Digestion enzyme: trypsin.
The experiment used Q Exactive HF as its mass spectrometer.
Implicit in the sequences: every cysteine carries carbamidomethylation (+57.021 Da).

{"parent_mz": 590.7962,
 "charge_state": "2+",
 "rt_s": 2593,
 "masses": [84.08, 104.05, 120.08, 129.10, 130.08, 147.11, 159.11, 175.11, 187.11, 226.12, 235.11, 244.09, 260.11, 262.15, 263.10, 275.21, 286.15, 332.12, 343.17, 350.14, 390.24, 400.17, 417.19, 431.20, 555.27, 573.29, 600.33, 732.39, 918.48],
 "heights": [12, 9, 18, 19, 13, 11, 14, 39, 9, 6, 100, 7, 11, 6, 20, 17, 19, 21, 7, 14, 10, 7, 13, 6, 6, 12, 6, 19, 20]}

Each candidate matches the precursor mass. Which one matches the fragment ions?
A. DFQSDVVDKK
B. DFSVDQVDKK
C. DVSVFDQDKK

Option: B; peptide: DFSVDQVDKK.

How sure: firm, 99%
Peak labels:
| m/z | ion |
|---|---|
| 84.08 | imm. K-NH3 |
| 120.08 | imm. F |
| 129.10 | y1-H2O |
| 147.11 | y1 |
| 159.11 | internal SV-CO |
| 187.11 | internal SV |
| 235.11 | a2 |
| 244.09 | internal DQ |
| 263.10 | b2 |
| 275.21 | y2 |
| 332.12 | b3-H2O |
| 350.14 | b3 |
| 390.24 | y3 |
| 431.20 | b4-H2O |
| 600.33 | y5-NH3 |
| 732.39 | y6 |
| 918.48 | y8 |